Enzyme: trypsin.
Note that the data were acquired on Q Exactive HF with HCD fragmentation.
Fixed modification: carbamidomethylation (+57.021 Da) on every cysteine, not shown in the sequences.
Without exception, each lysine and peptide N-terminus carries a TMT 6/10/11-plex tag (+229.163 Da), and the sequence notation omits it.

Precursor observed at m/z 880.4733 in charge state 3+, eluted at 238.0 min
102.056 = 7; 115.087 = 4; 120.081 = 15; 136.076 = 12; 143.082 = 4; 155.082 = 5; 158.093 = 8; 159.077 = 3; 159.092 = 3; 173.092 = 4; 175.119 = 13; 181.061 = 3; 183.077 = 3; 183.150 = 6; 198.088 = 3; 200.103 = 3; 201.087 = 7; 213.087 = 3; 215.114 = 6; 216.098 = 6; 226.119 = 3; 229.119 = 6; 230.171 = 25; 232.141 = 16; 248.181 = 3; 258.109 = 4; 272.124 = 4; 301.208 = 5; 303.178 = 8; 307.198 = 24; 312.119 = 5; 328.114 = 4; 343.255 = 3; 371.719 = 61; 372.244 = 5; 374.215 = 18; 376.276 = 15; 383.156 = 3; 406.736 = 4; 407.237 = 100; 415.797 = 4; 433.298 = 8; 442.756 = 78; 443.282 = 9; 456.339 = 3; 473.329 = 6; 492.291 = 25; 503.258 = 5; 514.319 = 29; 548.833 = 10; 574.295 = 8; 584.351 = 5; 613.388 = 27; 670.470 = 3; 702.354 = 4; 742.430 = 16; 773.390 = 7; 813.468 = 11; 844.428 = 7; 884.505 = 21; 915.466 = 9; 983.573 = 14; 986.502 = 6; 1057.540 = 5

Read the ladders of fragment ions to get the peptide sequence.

A precursor at m/z 880.4733 with charge 3+ means a neutral mass of 2638.398 Da.

We read the y series from the C-terminus, starting from water plus a proton (19.018):
y1 175.119: +156.101 = R
y2 232.141: +57.022 = G
y3 303.178: +71.037 = A
y4 374.215: +71.037 = A
y5 503.258: +129.043 = E
y6 574.295: +71.037 = A
y7 702.354: +128.059 = Q
y8 773.390: +71.036 = A
y9 844.428: +71.038 = A
y10 915.466: +71.038 = A
y11 986.502: +71.036 = A
y12 1057.540: +71.038 = A
Mass difference, last y ion to MH+: 1581.87 = an unassigned stretch

b series, N-terminal residue first, counted from a proton (1.007):
b1 301.208: +300.201 = A with the terminal +229.16
b2 372.244: +71.036 = A
b3 443.282: +71.038 = A
b4 514.319: +71.037 = A
b5 613.388: +99.069 = V
b6 742.430: +129.042 = E
b7 813.468: +71.038 = A
b8 884.505: +71.037 = A
b9 983.573: +99.068 = V

Between the cleavages of b 983.573 and y 1057.540, by the precursor mass: 599.30 = an unassigned stretch

That gives AAAAVEAAV<599.30>AAAAAQAEAAGR; these steps do not settle the rest.

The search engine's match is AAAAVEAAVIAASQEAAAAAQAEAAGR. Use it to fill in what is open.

The gap of 599.30 is IAASQE, calculated 599.291.
The peptide's calculated mass is 2638.388 Da.

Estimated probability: 99%
Annotation: 175.119 y1 +R; 232.141 y2 +G; 303.178 y3 +A; 374.215 y4 +A; 503.258 y5 +E; 574.295 y6 +A; 702.354 y7 +Q; 773.390 y8 +A; 844.428 y9 +A; 915.466 y10 +A; 986.502 y11 +A; 1057.540 y12 +A; 301.208 b1 +A; 372.244 b2 +A; 443.282 b3 +A; 514.319 b4 +A; 613.388 b5 +V; 742.430 b6 +E; 813.468 b7 +A; 884.505 b8 +A; 983.573 b9 +V; 158.093 y1-NH3; 215.114 y2-NH3; 200.103 int AAG; 272.124 int EAA; 102.056 immonium E; 230.171 intact tag